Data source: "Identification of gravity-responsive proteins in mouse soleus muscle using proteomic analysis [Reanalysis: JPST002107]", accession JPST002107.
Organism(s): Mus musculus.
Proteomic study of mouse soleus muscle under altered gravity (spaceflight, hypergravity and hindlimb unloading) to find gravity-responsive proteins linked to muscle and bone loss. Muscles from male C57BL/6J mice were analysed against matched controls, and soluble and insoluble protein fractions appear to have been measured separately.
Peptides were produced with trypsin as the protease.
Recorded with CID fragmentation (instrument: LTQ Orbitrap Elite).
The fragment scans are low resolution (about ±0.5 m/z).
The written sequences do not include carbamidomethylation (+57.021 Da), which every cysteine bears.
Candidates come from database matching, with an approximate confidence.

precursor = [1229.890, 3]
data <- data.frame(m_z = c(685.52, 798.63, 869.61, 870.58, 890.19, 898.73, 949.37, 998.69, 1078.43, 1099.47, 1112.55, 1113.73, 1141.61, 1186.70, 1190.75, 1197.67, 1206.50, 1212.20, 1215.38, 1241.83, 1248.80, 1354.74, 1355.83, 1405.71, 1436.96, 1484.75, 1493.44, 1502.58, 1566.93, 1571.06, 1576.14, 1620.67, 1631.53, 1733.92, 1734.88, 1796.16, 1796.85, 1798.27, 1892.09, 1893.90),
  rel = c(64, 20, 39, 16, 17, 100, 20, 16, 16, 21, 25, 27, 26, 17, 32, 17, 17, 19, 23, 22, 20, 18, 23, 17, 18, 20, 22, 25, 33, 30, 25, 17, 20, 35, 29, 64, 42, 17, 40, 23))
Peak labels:
685.52 y5+
798.63 y6+ +L
869.61 y7+ +A
998.69 y8+ +E
1112.55 y9+ +N
1241.83 y10+ +E
1354.74 y11+ +L
1571.06 y13+ +SE
1796.16 y15+ +PQ
898.73 y15++
949.37 y16++ +T
1190.75 b10+
1405.71 b12+ +SQ
1620.67 b15+ +GGT
1733.92 b16+ +L
1892.09 b18+ +GT
870.58 y7+ isotope
1734.88 b16+ isotope
Peptide candidates:
* TFHEASEDCISQGGTLGTPQSELENEALFEYAR isolated at M+1 | 0.80
* TFHEASEDCISQGGTLGTPQ[Deamidated]SELENEALFEYAR | 0.05
The 1 Da shift has two readings: isotope or deamidation.
Neutral mass: 3686.648 Da (M+1 peak)